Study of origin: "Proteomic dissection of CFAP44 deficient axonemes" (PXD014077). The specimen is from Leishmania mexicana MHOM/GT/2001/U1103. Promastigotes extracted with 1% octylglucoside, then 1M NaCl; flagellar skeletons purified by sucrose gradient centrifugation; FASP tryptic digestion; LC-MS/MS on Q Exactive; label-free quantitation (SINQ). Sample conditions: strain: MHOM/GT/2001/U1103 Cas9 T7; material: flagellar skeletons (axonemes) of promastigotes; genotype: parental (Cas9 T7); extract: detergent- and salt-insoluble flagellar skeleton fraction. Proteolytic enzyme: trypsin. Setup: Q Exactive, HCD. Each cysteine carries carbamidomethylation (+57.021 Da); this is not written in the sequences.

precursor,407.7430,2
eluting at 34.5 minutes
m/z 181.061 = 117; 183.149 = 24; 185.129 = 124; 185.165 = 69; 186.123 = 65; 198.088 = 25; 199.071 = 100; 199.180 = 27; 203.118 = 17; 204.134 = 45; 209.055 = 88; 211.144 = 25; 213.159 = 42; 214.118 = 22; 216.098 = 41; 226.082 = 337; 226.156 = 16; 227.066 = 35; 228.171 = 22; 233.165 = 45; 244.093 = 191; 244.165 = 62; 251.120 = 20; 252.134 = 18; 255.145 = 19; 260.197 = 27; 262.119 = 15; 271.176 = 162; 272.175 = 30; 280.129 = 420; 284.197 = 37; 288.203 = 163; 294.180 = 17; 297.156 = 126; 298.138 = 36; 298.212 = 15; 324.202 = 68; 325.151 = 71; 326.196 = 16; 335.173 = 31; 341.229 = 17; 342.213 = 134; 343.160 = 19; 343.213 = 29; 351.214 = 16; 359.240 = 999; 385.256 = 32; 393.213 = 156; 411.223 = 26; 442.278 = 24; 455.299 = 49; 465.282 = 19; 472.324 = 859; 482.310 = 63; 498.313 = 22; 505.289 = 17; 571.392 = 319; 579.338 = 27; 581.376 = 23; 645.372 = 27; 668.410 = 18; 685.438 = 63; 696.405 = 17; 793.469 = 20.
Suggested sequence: ENVIALR (confidence 0.70); else ENVLALR (confidence 0.25)
I/L variants: identical fragment masses.
Measured neutral mass: 813.471 Da
Peak labels, taking the likeliest candidate:
359.240 → y3
472.324 → y4
226.082 → b2-H2O
571.392 → y5
244.093 → b2
288.203 → y2
271.176 → y2-NH3
342.213 → y3-NH3
185.129 → IA internal
325.151 → b3-H2O
185.165 → VI-CO internal
186.123 → NV-CO internal
685.438 → y6
455.299 → y4-NH3
213.159 → VI internal
216.098 → a2
284.197 → VIA internal
227.066 → b2-NH3
214.118 → NV internal
343.160 → b3
668.410 → y6-NH3
341.229 → y3-H2O
298.212 → IAL internal